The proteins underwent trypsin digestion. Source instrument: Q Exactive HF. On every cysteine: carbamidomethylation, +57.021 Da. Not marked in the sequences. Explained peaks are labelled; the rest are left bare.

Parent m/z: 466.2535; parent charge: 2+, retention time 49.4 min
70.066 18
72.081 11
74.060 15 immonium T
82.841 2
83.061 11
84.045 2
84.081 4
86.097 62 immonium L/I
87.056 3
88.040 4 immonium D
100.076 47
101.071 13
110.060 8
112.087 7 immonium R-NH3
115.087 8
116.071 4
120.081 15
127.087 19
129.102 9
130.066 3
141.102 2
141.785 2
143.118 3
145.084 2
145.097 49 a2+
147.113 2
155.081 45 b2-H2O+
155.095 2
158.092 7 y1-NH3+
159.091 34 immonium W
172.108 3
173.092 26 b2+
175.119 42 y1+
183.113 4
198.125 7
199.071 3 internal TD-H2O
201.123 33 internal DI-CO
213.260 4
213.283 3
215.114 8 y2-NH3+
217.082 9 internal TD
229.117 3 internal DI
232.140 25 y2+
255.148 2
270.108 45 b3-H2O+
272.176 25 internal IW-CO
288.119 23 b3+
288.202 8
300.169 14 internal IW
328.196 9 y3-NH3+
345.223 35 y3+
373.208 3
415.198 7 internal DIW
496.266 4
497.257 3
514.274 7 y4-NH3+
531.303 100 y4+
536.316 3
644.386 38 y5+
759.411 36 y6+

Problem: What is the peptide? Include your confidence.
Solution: {"ATDIWIGR": 0.99}

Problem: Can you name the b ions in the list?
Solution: b2 and b3.

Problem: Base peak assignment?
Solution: The peak at m/z 531.303 is the ion y4+, which here means the last 4 residues (WIGR), charge 1+.

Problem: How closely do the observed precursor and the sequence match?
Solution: The calculated m/z is 466.2534, so the error is +0.1 ppm.